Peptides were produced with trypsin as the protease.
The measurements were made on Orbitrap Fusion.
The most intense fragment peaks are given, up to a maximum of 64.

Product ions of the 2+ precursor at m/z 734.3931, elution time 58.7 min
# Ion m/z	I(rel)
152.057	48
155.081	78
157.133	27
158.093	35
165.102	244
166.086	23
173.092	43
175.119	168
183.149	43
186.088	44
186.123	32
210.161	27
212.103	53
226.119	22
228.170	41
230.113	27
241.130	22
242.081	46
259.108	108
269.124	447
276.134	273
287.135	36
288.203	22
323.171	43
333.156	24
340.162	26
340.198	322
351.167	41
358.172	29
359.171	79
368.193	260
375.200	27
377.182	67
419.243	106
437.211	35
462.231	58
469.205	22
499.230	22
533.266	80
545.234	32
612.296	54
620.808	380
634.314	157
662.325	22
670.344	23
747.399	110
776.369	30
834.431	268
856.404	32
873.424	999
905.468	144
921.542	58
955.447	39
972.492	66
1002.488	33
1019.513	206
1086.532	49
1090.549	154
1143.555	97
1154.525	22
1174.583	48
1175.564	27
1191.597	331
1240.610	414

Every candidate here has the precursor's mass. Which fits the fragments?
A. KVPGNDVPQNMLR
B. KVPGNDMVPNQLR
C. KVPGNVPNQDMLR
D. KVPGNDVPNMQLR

C, sequence KVPGNVPNQDMLR.

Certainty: 0.99
Annotated peaks:
  175.12 y1
  288.20 y2
  419.24 y3
  662.33 y5
  776.37 y6
  873.42 y7
  437.21 y7(2+)
  972.49 y8
  1086.53 y9
  1143.56 y10
  1240.61 y11
  620.81 y11(2+)
  670.34 y12(2+)
  228.17 b2
  158.09 y1-NH3
  856.40 y7-NH3
  612.30 y11-NH3(2+)
  210.16 b2-H2O
  269.12 internal PGN
  340.16 internal PNQ
  368.19 internal VPGN
Likely interfering peptide: FQTANASLTASAER [z=2] - b2 276.13, y3 375.20, b3 377.18, y4 462.23, y5 533.27, y6 634.31, y7 747.40, y8 834.43, y9 905.47, y10 1019.51, y11 1090.55, y12 1191.60